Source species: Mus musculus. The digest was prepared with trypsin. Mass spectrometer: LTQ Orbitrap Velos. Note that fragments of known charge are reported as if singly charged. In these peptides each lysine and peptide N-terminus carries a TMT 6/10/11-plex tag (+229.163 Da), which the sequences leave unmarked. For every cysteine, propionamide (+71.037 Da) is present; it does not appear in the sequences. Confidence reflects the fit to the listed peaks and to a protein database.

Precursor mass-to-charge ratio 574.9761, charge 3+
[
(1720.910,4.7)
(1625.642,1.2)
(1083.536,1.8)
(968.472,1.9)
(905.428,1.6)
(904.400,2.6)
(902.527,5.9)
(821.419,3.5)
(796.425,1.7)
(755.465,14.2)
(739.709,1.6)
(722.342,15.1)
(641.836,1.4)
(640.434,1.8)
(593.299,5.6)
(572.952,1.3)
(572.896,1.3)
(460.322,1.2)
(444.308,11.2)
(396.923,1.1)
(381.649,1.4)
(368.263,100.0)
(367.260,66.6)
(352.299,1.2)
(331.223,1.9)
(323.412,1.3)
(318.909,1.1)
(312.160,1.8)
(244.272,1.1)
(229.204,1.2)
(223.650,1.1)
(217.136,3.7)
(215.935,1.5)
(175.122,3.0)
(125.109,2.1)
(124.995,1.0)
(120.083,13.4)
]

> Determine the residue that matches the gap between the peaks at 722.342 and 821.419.
Between the peaks lies a gap of 99.077, matching valine (V), for which the residue mass is 99.068.

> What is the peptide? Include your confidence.
TLPVDFVECLMR
Match probability: 99%
Other candidates: none

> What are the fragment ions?
120.08 imm. F, 175.12 y1, 312.16 PVD internal, 331.22 b1, 444.31 b2, 593.30 y4, 640.43 b4, 722.34 y5, 755.47 b5, 821.42 y6, 902.53 b6, 968.47 y7

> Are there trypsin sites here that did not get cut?
No.

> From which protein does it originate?
Formin-like protein 2 (Fmnl2, A2APV2), residues 726 to 737 (not unique: other genes encoding it, 1).